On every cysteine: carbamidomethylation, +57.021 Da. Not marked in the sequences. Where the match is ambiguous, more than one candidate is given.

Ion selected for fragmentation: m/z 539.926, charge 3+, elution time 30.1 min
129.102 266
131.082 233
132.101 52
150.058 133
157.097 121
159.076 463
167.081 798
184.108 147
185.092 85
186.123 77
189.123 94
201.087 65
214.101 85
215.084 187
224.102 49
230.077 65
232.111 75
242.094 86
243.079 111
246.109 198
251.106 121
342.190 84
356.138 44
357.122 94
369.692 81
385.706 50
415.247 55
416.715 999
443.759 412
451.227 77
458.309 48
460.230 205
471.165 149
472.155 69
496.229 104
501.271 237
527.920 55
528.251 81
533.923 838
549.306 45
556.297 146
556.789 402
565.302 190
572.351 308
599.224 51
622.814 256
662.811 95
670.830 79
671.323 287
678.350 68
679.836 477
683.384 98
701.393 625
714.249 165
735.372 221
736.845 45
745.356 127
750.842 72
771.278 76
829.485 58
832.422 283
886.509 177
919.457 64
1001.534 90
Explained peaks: 132.101 -> y1 | 186.123 -> internal GK | 189.123 -> y2 | 230.077 -> internal ND | 232.111 -> a2 | 242.094 -> b2-H2O | 243.079 -> b2-NH3 | 356.138 -> b3-H2O | 357.122 -> b3-NH3 | 415.247 -> y7++ | 443.759 -> y8++ | 458.309 -> y4 | 471.165 -> b4-H2O | 501.271 -> y9++ | 533.923 -> prec-H2O+++ | 556.297 -> y10-H2O++ | 556.789 -> y10-NH3++ | 565.302 -> y10++ | 572.351 -> y5 | 599.224 -> b5-H2O | 622.814 -> y11++ | 670.830 -> y12-H2O++ | 671.323 -> y12-NH3++ | 679.836 -> y12++ | 683.384 -> y6-H2O | 701.393 -> y6 | 714.249 -> b6-H2O | 736.845 -> y13-NH3++ | 745.356 -> y13++ | 771.278 -> b7-H2O | 829.485 -> y7 | 886.509 -> y8 | 1001.534 -> y9
Assignment: QMNDQDGKENRLGL (0.99)
Modified residues: none
Theoretical neutral mass: 1616.7577 Da
Share of listed intensity explained: 52%
Bonds covered: 12 of 13
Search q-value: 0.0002
Precursor neutral mass: 1616.756 Da

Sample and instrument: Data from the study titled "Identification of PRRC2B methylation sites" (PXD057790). The specimen is from Homo sapiens. Anti-HA immunoprecipitation from HEK 293T cells; S-trap digestion with chymotrypsin, reduction and alkylation, Oasis HLB cleanup; nanoAcquity nanoLC on Q Exactive Plus, DDA Top10; Proteome Discoverer search for arginine methylation. Experimental condition: strain: HEK 293T; extract: chymotrypsin digest. Protein digestion was performed with chymotrypsin. The spectra were recorded with HCD fragmentation.